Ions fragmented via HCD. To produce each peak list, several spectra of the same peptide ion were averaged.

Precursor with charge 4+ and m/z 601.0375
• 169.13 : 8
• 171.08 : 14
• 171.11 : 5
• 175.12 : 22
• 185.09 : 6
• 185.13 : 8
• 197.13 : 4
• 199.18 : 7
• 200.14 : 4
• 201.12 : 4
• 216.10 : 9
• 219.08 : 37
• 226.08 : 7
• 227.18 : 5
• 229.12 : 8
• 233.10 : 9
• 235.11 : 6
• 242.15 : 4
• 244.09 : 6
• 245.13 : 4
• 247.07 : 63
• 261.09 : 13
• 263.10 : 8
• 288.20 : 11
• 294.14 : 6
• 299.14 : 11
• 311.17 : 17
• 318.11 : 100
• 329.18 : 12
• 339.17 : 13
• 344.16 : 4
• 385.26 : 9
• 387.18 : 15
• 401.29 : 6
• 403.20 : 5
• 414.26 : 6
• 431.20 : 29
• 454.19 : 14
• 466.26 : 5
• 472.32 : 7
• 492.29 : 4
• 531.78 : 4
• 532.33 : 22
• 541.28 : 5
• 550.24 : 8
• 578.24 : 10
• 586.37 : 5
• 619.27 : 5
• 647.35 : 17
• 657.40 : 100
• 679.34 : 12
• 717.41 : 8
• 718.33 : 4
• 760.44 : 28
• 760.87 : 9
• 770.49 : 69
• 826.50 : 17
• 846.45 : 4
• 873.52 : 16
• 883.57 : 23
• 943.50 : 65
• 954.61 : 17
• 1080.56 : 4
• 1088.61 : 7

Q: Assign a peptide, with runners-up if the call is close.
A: ENIDFVYYGGYHPEMGQILR 99%

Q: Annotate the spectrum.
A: int EMG at 318.11, y8 at 943.50, y1 at 175.12, b4-18 at 454.19, b3-18 at 339.17, y12^2 at 679.34, a3 at 329.18, y2 at 288.20, y13^2 at 760.87, a2 at 216.10, y6 at 717.41, b2-18 at 226.08, y3 at 401.29, b2 at 244.09, b5 at 619.27, y5 at 586.37, y9-18^2 at 531.78, y7 at 846.45, y9 at 1080.56

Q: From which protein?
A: Leu/Ile/Val-binding protein (livJ, P0AD96), residues 215 to 234.